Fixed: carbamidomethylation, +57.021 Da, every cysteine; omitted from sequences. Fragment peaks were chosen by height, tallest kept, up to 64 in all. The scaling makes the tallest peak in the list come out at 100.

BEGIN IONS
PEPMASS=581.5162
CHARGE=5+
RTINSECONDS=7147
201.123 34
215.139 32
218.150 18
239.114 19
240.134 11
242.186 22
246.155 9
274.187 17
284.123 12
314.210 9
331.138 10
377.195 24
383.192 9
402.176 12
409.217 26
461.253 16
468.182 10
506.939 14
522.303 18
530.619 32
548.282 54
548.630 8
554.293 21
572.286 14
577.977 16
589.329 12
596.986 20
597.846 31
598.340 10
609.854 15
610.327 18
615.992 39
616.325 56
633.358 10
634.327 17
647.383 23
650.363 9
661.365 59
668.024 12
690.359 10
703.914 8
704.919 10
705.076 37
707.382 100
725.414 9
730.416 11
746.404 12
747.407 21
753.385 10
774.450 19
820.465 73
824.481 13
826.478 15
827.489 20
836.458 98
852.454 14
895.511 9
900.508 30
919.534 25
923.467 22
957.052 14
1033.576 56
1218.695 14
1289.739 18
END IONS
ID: HTYAVKPGDTVLVHAAAGGVGQILSGWAK
Probability correct: 0.99
Mods: none; Precursor error: -0.3 ppm; Cleavages seen: 15 of 28; Organism: Cupriavidus metallidurans; Precursor neutral mass: 2902.545 Da; Order taken from the database: H1-T2, A4-V5, K6-H14, V20-G21, G26-W27, A28-K29
Fragment annotation:
y6 661.365
b19(3+) 13C 616.325
y5 548.282
b19(3+) 615.992
y2-NH3 201.123
b15(3+) 530.619
b16(3+) 554.293
b18(3+) 596.986
b2 239.114
y7 774.450
y2 218.150
y4 461.253
b17(3+) 577.977
b14(3+) 506.939
b5 572.286
b21(3+) 668.024
b3 402.176
y16-NH3(2+) 753.385
internal SGW 331.138
internal TVL 314.210

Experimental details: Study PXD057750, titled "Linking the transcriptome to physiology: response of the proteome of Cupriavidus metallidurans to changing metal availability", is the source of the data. Species: Cupriavidus metallidurans CH34. Recorded for this sample: medium: Tris-buffered mineral salt medium with sodium gluconate. Protein cleavage by trypsin. Measured on Orbitrap Exploris 480 (HCD).